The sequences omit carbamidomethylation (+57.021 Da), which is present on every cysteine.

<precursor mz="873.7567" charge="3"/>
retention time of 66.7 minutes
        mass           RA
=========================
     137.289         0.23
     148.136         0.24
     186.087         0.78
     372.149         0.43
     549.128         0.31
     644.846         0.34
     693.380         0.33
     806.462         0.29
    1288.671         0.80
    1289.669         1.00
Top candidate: NAGEIGEM(ox)K(gg)DGVPEGAQLQGPVHR (tentative)
Precursor neutral mass: 2618.248 Da
Fragment annotation: 186.09 [b2+] | 372.15 [b4+] | 644.85 [y12++] | 693.38 [y6+] | 806.46 [y7+] | 1288.67 [y12+] | 1289.67 [y12+ isotope]

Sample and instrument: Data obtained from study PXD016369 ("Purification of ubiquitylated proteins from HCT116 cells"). The sample was prepared from Homo sapiens. The digest was prepared with trypsin. Mass spectrometer used: Q Exactive.